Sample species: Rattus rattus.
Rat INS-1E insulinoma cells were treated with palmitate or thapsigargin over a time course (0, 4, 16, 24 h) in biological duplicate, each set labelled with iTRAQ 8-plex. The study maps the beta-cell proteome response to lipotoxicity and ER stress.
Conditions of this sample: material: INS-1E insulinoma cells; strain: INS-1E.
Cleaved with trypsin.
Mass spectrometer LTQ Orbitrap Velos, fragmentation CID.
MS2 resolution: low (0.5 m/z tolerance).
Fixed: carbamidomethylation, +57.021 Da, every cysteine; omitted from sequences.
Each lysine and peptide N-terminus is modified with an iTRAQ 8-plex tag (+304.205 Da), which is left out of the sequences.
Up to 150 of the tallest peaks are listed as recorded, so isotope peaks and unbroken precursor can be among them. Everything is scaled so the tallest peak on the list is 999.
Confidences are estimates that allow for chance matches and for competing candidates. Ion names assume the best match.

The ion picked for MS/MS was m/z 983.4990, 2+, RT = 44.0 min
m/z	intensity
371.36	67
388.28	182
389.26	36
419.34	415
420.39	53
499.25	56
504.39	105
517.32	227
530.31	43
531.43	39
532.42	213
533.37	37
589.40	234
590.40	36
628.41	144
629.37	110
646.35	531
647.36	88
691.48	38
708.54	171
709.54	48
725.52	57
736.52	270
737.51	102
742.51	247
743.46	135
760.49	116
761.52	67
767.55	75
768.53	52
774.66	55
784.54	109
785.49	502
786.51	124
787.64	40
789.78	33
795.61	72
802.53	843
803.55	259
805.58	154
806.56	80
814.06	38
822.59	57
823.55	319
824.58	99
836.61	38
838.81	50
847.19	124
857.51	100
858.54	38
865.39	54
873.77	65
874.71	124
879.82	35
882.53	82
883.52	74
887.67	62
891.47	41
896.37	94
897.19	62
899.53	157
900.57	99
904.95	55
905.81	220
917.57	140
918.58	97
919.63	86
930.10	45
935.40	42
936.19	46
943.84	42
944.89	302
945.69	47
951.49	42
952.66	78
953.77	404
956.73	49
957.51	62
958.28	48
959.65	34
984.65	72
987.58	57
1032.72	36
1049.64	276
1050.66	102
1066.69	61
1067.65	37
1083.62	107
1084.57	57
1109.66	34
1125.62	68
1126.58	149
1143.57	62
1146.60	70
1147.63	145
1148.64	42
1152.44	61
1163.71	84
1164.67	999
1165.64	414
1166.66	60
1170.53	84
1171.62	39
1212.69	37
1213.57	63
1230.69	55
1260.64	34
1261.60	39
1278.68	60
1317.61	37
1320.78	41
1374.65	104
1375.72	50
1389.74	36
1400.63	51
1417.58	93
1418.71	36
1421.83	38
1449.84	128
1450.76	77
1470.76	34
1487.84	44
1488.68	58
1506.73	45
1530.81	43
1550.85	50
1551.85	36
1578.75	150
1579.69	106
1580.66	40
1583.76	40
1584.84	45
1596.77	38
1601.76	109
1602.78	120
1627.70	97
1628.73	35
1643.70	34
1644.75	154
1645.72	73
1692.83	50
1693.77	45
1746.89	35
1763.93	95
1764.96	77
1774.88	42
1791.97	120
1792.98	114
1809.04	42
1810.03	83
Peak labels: 388.28 -> y3 | 517.32 -> y4 | 646.35 -> y5 | 802.53 -> y6 | 917.57 -> y7 | 1143.57 -> y9 | 1230.69 -> y10 | 419.34 -> b1 | 532.42 -> b2 | 589.40 -> b3 | 736.52 -> b4 | 823.55 -> b5 | 1049.64 -> b7 | 1164.67 -> b8 | 1320.78 -> b9 | 1449.84 -> b10 | 1578.75 -> b11 | 1692.83 -> b12 | 847.19 -> b12^2 | 1791.97 -> b13 | 371.36 -> y3-17 | 628.41 -> y5-18 | 784.54 -> y6-18 | 785.49 -> y6-17 | 899.53 -> y7-18 | 1125.62 -> y9-18 | 1126.58 -> y9-17 | 1212.69 -> y10-18 | 1530.81 -> y13-17 | 805.58 -> b5-18 | 1146.60 -> b8-18 | 1147.63 -> b8-17 | 1774.88 -> b13-17 | 504.39 -> a2 | 708.54 -> a4 | 795.61 -> a5 | 1421.83 -> a10 | 1550.85 -> a11 | 1763.93 -> a13 | 389.26 -> y3+i | 420.39 -> b1+i | 533.37 -> b2+i | 590.40 -> b3+i | 647.36 -> y5+i | 737.51 -> b4+i | 786.51 -> y6-17+i | 803.55 -> y6+i | 824.58 -> b5+i | 900.57 -> y7-18+i | 918.58 -> y7+i | 1050.66 -> b7+i | 1148.64 -> b8-17+i | 1165.64 -> b8+i | 1450.76 -> b10+i | 1579.69 -> b11+i | 1693.77 -> b12+i | 1792.98 -> b13+i
Peptide call: NLGFSPEDREENVR (confidence 99%)
Elemental formula: C76[13C]7H132N25[15N]O29; Mass error: -1.2 ppm; Share of listed intensity explained: 59%; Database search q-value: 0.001; Observed mass: 1964.983 Da